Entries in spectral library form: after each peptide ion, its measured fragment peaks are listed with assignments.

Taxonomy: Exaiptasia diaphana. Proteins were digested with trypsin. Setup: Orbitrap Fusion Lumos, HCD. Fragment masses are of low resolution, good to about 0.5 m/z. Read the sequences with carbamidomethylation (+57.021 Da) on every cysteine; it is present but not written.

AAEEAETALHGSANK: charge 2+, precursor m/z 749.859
115.16	19	a2
129.09	68	y1-H2O
130.10	22	?
143.12	42	b2
147.18	20	y1
175.08	19	?
186.14	18	?
201.16	26	?
249.11	19	?
259.19	20	?
272.11	30	b3
330.12	27	?
401.24	30	b4
419.27	21	y4
476.32	42	y5
613.39	62	y6
614.48	30	?
651.66	18	?
659.47	20	?
668.50	22	?
679.00	27	y13^2
685.41	23	?
686.49	100	?
697.13	27	?
714.59	21	y14^2
718.39	24	?
726.41	34	y7
731.42	28	?
732.43	52	?
740.70	22	?
797.59	35	y8
882.57	19	?
898.54	55	y9
899.58	20	y9 isotope
924.68	18	?
1027.58	49	y10
1028.56	26	y10 isotope
1098.67	48	y11
1099.57	22	y11 isotope
1227.70	25	y12
Posterior probability: 99%

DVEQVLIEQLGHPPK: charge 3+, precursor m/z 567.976
120.14	39	?
129.12	42	y1-H2O
130.08	20	?
136.15	92	?
147.09	23	y1
159.07	21	?
175.16	36	?
183.13	21	?
187.13	99	a2
201.17	85	?
215.15	28	b2
229.09	29	?
240.14	22	?
244.19	26	y2
249.17	38	?
267.17	58	?
314.64	44	?
339.28	21	?
341.24	48	y3
453.22	59	y8^2
454.25	40	?
455.31	22	?
466.27	28	?
470.27	26	?
523.31	22	?
531.32	56	?
532.33	25	?
539.21	28	?
540.38	21	?
549.33	33	?
550.28	37	?
551.29	22	?
616.26	24	y11^2
627.46	23	?
628.46	100	?
629.41	30	?
678.33	20	?
744.61	23	y13^2
905.52	26	y8
1018.61	22	y9
Posterior probability: 99%